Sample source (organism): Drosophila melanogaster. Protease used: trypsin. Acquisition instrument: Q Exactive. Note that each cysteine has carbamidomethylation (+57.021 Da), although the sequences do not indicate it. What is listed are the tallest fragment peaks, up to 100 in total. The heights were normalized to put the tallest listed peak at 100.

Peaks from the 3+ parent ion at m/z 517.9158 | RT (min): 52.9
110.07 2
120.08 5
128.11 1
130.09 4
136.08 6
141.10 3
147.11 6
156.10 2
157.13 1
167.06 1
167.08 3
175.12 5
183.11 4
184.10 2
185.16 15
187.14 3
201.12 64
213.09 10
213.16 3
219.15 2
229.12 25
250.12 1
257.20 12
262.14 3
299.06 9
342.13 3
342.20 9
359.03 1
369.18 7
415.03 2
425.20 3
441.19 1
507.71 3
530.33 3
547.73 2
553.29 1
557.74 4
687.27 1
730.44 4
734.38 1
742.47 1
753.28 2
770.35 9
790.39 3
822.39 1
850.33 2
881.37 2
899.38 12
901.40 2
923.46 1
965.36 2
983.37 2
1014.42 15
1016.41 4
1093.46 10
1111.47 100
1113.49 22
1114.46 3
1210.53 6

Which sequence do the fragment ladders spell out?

The precursor appears at m/z 517.9158 with charge 3+; its neutral mass is 1550.726 Da.

y series, reading in from the C-terminus, initial value water plus a proton (19.018):
y1 147.11: +128.09 = K
y2 262.14: +115.03 = D
y3 425.20: +163.06 = Y
y4 553.29: +128.09 = K
y6 770.35: +217.06 = a mass that would fit C(+57.02) + G
y7 899.38: +129.03 = E
y8 1014.42: +115.04 = D
y9 1111.47: +97.05 = P
y10 1210.53: +99.06 = V
Delta (MH+ - last y): 341.20 = an unassigned stretch

Starting from a proton (1.007), the b series reads from the N-terminus:
b2 229.12: +228.11 = a mass that would fit D + L/I, or E + V, or M + P
b3 342.20: +113.08 = L/I

Result: <gap 228.11>LVPDE<gap 217.06>KYDK, incomplete where a mass is shown. L is written for L/I.

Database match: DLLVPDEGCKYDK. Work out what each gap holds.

- DL: calculated 228.111, observed 228.11
- GC(cam): calculated 217.052, observed 217.06
Calculated mass 1550.729 Da; observed 1550.726 Da.

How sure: 0.99
Peak assignments: 1111.47: y9 | 201.12: a2 | 229.12: b2 | 1014.42: y8 | 185.16: internal LV-CO | 899.38: y7 | 1093.46: y9-H2O | 213.09: internal PD | 770.35: y6 | 342.20: b3 | 147.11: y1 | 1210.53: y10 | 136.08: imm(Y) | 130.09: y1-NH3 | 262.14: y2 | 507.71: y8^2 | 425.20: y3 | 213.16: internal LV | 342.13: internal PDE | 881.37: y7-H2O | 547.73: y9-NH3^2 | 441.19: y7-H2O^2 | 553.29: y4